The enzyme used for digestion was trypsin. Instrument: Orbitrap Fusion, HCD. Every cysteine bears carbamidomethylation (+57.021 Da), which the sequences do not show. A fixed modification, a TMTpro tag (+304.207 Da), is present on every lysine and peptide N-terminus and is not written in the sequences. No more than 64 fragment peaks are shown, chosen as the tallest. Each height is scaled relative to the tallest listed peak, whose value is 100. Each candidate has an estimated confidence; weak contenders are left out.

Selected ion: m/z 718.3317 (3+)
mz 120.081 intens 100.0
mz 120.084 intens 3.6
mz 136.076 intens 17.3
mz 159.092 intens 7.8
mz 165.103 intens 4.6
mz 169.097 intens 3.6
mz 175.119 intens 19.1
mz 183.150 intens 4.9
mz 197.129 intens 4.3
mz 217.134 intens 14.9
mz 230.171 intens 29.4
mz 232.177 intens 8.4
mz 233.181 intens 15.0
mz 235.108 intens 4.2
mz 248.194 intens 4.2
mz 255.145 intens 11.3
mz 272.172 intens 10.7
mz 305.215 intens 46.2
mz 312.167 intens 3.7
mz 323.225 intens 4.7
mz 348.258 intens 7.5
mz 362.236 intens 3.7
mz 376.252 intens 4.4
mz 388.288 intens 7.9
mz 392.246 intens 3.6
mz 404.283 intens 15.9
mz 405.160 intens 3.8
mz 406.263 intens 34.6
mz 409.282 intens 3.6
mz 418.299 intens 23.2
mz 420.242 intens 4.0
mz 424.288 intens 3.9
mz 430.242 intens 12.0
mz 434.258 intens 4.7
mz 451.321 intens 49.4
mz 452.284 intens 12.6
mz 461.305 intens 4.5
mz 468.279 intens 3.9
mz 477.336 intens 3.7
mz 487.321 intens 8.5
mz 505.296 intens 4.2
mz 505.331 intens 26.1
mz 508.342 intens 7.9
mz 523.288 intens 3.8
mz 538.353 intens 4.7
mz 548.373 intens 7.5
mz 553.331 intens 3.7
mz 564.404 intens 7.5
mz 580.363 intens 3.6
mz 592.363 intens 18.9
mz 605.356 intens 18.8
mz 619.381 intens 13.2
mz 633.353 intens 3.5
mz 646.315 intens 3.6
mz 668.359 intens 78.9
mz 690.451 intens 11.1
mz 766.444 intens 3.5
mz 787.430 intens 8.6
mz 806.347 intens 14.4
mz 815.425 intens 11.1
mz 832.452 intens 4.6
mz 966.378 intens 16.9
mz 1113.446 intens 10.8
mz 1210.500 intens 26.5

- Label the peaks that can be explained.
  y1 +R at 175.119 | y2 +P at 272.172 | y3++ +G at 165.103 | y4 +T at 430.242 | y6 +SE at 646.315 | y7 +C at 806.347 | y8 +C at 966.378 | y9 +F at 1113.446 | y10 +P at 1210.500 | b1 +F at 452.284 | b2 +T at 553.331 | b3 +D at 668.359 | b4 +F at 815.425 | y2-NH3 at 255.145 | y3-NH3 at 312.167 | a1 at 424.288 | a4 at 787.430 | int PFC at 405.160 | Imm-F at 120.081 | tag ion at 305.215

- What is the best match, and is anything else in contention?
  FTDFQPFCCSETGPR
Est. probability: 99%

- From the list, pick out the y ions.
  y1, y2, y3, y4, y6, y7, y8, y9 and y10.

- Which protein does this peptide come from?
  Protein phosphatase 6, regulatory subunit 2 (Ppp6r2, A0A0G2JV49), residues 755 to 769.